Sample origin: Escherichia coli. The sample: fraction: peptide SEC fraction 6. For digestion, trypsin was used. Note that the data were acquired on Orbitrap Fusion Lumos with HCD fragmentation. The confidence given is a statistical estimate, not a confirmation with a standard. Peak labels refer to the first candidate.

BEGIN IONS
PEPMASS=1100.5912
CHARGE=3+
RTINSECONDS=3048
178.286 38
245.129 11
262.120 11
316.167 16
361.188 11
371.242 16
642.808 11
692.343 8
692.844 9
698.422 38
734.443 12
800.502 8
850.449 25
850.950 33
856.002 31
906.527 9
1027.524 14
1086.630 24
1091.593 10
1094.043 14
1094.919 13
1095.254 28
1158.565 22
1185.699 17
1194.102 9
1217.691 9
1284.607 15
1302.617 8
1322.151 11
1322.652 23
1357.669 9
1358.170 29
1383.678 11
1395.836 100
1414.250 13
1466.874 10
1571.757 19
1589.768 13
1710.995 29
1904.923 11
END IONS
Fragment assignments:
245.13  internal-PF
262.12  b2
316.17  internal-PFA
361.19  b3
371.24  y3
642.81  b12-H2O++
692.34  b13-H2O++
692.84  b13-H2O++ M+1
698.42  y13++
800.50  y7
856.00  y16++
906.53  y17++
1027.52  b9
1086.63  y10
1094.92  precursor-NH3+++
1095.25  precursor-NH3+++ M+1
1158.57  b10
1185.70  y11
1284.61  b12-H2O
1302.62  b12
1383.68  b13-H2O
1395.84  y13
1466.87  y14
1571.76  b15-H2O
1589.77  b15
1711.00  y16
1904.92  b18
Top candidate: NFVLSHTDLMGSVSTPFAPIVNTATSLKPVR, 0.90
Mass error: +4.1 ppm; Intensity explained: 69%; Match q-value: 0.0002; Protein match: Anaerobic glycerol-3-phosphate dehydrogenase subunit C (glpC, P0A997); Species: Escherichia coli; Residues whose order the peaks leave open: N1-F2, L4-L9, G11-S12, V13-S14, P16-F17, P19-I20, N22-A24, T25-K28, P29-R31